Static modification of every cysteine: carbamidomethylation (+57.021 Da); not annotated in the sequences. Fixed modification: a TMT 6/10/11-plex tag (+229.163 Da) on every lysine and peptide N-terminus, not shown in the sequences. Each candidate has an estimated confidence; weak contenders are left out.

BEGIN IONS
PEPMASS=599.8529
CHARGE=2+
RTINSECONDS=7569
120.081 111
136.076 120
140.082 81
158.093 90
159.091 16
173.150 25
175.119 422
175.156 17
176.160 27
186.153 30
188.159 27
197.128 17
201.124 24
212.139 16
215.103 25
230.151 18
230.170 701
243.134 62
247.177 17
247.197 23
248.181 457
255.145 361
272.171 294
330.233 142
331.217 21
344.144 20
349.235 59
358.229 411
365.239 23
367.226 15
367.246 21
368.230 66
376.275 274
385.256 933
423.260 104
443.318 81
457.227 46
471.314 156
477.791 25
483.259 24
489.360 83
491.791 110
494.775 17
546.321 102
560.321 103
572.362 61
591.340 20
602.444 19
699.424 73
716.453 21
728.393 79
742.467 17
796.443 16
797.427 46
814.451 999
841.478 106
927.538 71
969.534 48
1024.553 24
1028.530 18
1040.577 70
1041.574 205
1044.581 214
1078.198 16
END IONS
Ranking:
- QIEVDIPR	99%
Modifications: only the fixed ones; Molecular formula: C50[13C]4H92N13[15N]O16; From protein: TBC domain-containing protein kinase-like protein (TBCK, Q8TEA7); Protein positions: 504-511; Residues whose order the peaks leave open: E3-V4
Ion assignments:
158.093	y1-NH3+
175.119	y1+
215.103	internal-VD
230.170	cleaved tag
243.134	internal-IE
255.145	y2-NH3+
272.171	y2+
330.233	a1+
344.144	internal-EVD
358.229	b1+
367.246	y3-H2O+
368.230	y3-NH3+
385.256	y3+
443.318	a2+
457.227	internal-IEVD
471.314	b2+
483.259	y4-NH3+
572.362	a3+
591.340	precursor-NH3++
699.424	b4+
728.393	y6+
796.443	b5-H2O+
797.427	b5-NH3+
814.451	b5+
841.478	y7+
927.538	b6+

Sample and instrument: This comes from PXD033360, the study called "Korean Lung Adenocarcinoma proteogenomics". Species of origin: Homo sapiens. The digestion used trypsin. Precursors were fragmented using HCD; instrument: Q Exactive.